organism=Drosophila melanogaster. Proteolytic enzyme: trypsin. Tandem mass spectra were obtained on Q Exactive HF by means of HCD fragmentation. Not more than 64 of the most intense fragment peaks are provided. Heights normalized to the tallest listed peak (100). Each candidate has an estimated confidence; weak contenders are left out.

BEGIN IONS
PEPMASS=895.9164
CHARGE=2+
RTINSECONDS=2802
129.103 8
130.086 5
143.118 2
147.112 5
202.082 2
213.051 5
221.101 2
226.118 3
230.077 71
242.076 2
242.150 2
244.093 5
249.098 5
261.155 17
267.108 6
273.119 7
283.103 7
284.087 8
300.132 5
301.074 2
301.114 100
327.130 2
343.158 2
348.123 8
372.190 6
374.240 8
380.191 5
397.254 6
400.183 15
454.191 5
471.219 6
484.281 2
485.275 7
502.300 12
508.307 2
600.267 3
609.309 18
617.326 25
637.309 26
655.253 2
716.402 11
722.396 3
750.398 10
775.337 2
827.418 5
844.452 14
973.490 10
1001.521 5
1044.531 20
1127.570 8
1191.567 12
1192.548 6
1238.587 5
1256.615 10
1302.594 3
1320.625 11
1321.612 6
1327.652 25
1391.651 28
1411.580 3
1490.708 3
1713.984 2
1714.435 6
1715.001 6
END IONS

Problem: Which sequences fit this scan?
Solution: NDAVAEM(ox)AEQVDQLNK (confidence 0.99)

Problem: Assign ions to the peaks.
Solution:
147.112  y1
261.155  y2
374.240  y3
502.300  y4
617.326  y5
716.402  y6
844.452  y7
973.490  y8
1044.531  y9
1191.567  y10
1320.625  y11
1391.651  y12
1490.708  y13
230.077  b2
301.114  b3
400.183  b4
471.219  b5
600.267  b6
129.103  y1-18
130.086  y1-17
485.275  y4-17
827.418  y7-17
1127.570  y10-64
1256.615  y11-64
1302.594  y11-18
1327.652  y12-64
213.051  b2-17
283.103  b3-18
284.087  b3-17
454.191  b5-17
202.082  a2
273.119  a3
372.190  a4
242.150  internal-QL
244.093  internal-DQ
343.158  internal-QVD
348.123  internal-AEM(ox)

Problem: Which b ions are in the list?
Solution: b2, b3, b4, b5 and b6.

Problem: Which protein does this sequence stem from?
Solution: Myosin heavy chain, muscle (Mhc, P05661), residues 1196 to 1211; number of other genes with the same peptide: 1.

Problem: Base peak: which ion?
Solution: You are looking at b3 at m/z 301.114, which corresponds to the first 3 residues (NDA), charge 1+.

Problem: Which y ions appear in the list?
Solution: y1, y2, y3, y4, y5, y6, y7, y8, y9, y10, y11, y12 and y13.